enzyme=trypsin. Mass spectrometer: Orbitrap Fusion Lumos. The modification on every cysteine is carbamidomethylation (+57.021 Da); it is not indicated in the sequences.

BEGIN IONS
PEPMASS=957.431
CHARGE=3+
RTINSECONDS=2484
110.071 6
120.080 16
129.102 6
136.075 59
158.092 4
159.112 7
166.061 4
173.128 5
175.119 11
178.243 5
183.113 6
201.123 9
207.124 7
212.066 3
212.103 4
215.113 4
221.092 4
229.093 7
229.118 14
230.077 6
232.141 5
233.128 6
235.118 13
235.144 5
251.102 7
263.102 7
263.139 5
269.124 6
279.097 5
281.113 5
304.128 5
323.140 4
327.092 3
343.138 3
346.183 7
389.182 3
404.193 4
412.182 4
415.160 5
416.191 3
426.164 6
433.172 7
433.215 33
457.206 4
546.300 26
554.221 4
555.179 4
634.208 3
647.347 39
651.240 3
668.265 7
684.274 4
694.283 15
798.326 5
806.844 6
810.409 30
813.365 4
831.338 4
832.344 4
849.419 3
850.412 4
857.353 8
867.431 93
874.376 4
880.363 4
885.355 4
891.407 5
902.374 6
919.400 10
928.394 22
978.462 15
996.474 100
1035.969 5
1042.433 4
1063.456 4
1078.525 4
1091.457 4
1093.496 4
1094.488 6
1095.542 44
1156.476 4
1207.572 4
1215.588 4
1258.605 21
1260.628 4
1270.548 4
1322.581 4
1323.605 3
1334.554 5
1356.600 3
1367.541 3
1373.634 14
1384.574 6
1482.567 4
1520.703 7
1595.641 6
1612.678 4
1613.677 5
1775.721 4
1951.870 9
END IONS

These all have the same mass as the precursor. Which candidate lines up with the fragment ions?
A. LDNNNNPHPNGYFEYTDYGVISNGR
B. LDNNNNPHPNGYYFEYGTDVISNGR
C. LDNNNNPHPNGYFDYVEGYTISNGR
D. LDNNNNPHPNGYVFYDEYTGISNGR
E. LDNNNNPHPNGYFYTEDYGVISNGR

C fits best.

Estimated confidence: very high
Interpreted peaks: 175.12 -> y1, 232.14 -> y2, 346.18 -> y3, 433.22 -> y4, 546.30 -> y5, 647.35 -> y6, 810.41 -> y7, 867.43 -> y8, 996.47 -> y9, 1095.54 -> y10, 1258.61 -> y11, 1373.63 -> y12, 1520.70 -> y13, 1951.87 -> y17, 1093.50 -> y19++, 229.12 -> b2, 457.21 -> b4, 919.40 -> b8, 1612.68 -> b14, 806.84 -> b14++, 158.09 -> y1-NH3, 215.11 -> y2-NH3, 416.19 -> y4-NH3, 849.42 -> y8-H2O, 850.41 -> y8-NH3, 978.46 -> y9-H2O, 1078.53 -> y10-NH3, 1356.60 -> y12-NH3, 1035.97 -> y18-H2O++, 554.22 -> b5-NH3, 668.27 -> b6-NH3, 902.37 -> b8-NH3, 1595.64 -> b14-NH3, 798.33 -> b14-NH3++, 201.12 -> a2, 891.41 -> a8, 207.12 -> internal PH-CO, 212.10 -> internal NP, 221.09 -> internal GY, 229.09 -> internal NN, 230.08 -> internal DN, 235.12 -> internal PH, 235.14 -> internal YV-CO, 251.10 -> internal DY-CO, 263.10 -> internal FD, 263.14 -> internal YV, 269.12 -> internal PNG, 279.10 -> internal DY, 343.14 -> internal NNN, 426.16 -> internal YFD, 694.28 -> internal PNGYFD, 110.07 -> imm(H), 120.08 -> imm(F), 136.08 -> imm(Y), 1613.68 -> b14 13C